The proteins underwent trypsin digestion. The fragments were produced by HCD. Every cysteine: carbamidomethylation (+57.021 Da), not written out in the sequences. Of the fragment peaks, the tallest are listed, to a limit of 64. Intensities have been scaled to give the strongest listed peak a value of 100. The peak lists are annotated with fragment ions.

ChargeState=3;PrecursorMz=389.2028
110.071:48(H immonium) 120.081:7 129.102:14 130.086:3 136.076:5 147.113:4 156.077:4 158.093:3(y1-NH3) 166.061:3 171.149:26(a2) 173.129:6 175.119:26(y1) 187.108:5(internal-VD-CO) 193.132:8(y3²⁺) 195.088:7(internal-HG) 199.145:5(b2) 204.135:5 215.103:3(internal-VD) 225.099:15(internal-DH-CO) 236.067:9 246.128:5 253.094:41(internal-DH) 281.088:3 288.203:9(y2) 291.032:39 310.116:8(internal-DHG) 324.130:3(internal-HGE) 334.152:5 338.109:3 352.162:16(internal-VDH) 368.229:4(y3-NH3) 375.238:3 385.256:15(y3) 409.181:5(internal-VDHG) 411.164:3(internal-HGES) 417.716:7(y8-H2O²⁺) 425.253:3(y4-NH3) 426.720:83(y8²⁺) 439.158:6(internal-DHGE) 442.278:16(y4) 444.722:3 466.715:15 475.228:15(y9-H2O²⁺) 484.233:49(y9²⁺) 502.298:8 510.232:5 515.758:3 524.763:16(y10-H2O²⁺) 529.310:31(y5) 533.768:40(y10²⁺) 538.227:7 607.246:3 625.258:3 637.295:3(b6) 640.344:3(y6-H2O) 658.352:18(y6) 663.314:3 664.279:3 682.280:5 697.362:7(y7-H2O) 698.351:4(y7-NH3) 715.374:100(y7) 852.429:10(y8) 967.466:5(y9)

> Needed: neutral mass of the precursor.
1164.587 Da; that is (m/z − 1.00728) times 3.

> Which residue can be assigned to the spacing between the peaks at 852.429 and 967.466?
Observed 115.037, residue mass 115.027, matched to aspartate (D).

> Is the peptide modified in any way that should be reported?
Modifications to report: none.

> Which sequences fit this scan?
* VVDHGESGPLR [0.99]

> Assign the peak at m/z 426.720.
That peak, m/z 426.720, is y8²⁺: the last 8 residues (HGESGPLR), charge 2+.

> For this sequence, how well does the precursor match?
The calculated m/z comes out at 389.2035, for an error of -1.9 ppm.

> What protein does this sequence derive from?
Protein transport protein Sec24C (SEC24C, P53992), residues 414 to 424.

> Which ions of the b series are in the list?
b2 and b6.